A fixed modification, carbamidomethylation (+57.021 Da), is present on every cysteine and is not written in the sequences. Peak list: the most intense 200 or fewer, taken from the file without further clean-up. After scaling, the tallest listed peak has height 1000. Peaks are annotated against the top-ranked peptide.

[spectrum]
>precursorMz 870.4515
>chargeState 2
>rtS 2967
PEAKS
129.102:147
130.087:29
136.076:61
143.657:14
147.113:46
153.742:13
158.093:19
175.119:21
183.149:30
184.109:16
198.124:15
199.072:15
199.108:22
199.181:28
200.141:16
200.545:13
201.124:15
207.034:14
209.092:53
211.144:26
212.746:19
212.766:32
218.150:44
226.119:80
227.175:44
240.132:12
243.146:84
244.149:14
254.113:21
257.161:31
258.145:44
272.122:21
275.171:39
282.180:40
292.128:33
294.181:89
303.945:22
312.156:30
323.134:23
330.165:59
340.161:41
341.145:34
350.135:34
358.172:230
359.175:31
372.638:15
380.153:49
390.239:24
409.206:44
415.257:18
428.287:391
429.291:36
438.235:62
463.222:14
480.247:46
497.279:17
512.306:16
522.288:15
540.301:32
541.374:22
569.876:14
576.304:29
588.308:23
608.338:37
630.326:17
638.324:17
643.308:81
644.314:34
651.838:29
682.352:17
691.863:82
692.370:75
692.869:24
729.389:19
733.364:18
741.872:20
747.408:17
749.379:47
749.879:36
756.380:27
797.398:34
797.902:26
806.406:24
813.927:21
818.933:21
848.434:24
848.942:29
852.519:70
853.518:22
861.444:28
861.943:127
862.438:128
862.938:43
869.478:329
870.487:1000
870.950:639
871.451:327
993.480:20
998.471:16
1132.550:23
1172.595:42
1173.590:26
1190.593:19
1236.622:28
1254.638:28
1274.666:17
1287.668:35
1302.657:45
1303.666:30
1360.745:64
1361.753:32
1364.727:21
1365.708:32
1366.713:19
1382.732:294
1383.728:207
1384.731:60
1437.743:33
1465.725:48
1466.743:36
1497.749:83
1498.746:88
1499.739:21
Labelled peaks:
147.113  y1
275.171  y2
438.235  y3
608.338  y5
1172.595  y10
1382.732  y12
691.863  y12++
1497.749  y13
749.379  y13++
243.146  b2
358.172  b3
682.352  b6
1132.550  b10
1302.657  b12
651.838  b12++
1465.725  b13
733.364  b13++
797.398  b14++
129.102  y1-H2O
130.087  y1-NH3
257.161  y2-H2O
258.145  y2-NH3
1364.727  y12-H2O
1365.708  y12-NH3
226.119  b2-NH3
340.161  b3-H2O
341.145  b3-NH3
1274.666  a12
1437.743  a13
861.444  precursor-H2O++
861.943  precursor-NH3++
183.149  int(PL-CO)
201.124  int(TV)
211.144  int(PL)
292.128  int(YQ)
136.076  Y immonium
244.149  b2 iso1
359.175  b3 iso1
692.370  y12++ iso1
692.869  y12++ iso2
749.879  y13++ iso1
797.902  b14++ iso1
862.438  precursor-NH3++ iso1
862.938  precursor-NH3++ iso2
1173.590  y10 iso1
1303.666  b12 iso1
1366.713  y12-NH3 iso1
1383.728  y12 iso1
1384.731  y12 iso2
1498.746  y13 iso1
1499.739  y13 iso2
Peptide call: NKDPLNETVVGLYQK + a sodium ion in place of a proton (+21.982 Da) (site open), 90%
Neutral mass: 1738.888 Da

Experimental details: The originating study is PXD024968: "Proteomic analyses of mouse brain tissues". Species of origin: Mus musculus. The sample was digested using trypsin. Spectra were recorded on Q Exactive HF using HCD fragmentation.